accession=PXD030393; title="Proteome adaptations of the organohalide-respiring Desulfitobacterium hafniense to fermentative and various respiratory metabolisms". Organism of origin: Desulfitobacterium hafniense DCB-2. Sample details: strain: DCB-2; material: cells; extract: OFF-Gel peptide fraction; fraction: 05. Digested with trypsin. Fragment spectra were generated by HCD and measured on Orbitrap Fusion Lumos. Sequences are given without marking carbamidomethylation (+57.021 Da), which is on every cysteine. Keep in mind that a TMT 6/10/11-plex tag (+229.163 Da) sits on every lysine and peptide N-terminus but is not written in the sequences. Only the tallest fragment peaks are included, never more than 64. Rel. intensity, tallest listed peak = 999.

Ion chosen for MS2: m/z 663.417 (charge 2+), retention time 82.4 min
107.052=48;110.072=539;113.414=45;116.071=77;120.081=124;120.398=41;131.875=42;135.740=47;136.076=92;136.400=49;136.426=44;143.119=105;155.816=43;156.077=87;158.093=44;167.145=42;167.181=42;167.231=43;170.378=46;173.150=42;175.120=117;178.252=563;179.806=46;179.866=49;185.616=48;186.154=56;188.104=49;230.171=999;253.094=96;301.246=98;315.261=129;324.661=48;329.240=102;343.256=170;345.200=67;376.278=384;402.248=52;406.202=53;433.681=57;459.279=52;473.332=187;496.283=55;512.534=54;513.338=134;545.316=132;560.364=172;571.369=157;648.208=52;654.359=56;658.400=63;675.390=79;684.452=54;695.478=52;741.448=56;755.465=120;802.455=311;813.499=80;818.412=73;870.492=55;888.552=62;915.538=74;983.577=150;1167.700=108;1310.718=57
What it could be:
1) ILDLEHK 0.99
Chemical formula: C55[13C]8H106N12[15N]2O16
Theoretical neutral mass: 1324.8120 Da
Explained intensity: 41%
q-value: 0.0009
Protein match: Glyceraldehyde-3-phosphate dehydrogenase (Dhaf_2756, B8FWG9)
Location: 188-194
Order not shown by the fragments: none
Labelled peaks: 376.278 y1; 513.338 y2; 755.465 y4; 870.492 y5; 983.577 y6; 343.256 b1; 571.369 b3; 684.452 b4; 813.499 b5; 315.261 a1; 110.072 H immonium; 230.171 tag ion